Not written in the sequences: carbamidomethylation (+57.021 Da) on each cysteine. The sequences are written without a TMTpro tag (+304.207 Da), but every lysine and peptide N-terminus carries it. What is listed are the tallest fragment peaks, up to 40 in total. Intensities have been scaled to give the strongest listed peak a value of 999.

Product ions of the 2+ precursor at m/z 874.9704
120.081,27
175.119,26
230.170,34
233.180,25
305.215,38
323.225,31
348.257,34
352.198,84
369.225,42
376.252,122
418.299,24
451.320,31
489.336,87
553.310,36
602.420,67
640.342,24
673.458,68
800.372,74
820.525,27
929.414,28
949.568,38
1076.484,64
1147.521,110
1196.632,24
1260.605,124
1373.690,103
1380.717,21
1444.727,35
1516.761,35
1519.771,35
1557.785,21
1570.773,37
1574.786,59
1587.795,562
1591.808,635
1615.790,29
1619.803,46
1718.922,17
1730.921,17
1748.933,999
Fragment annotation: 175.12 (y1), 369.23 (y3), 553.31 (y5), 640.34 (y6), 800.37 (y7), 929.41 (y8), 1076.48 (y9), 1147.52 (y10), 1260.61 (y11), 1373.69 (y12), 376.25 (b1), 489.34 (b2), 602.42 (b3), 673.46 (b4), 820.53 (b5), 949.57 (b6), 1196.63 (b8), 1380.72 (b10), 352.20 (y3-NH3), 348.26 (a1), 1748.93 (prec), 120.08 (immonium F), 305.22 (intact tag)
Candidate peptides:
1. AILAFECSPSPPR | 0.99
Modifications: only the fixed ones
Molecular formula: C72[13C]7H126N18[15N]2O22S
Intensity explained: 58%
Observed mass: 1747.926 Da
Order taken from the database: P9-S10

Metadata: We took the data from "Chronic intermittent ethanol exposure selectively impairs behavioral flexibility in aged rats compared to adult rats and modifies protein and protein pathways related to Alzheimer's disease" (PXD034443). The sample was obtained from Rattus norvegicus. Conditions of this sample: material: hippocampus; time: aged (70 weeks old at start); tmt mix: ethanol gavage and water gavage rats; fraction: 9. The proteins had been digested by trypsin. Note that the instrument was Q Exactive HF.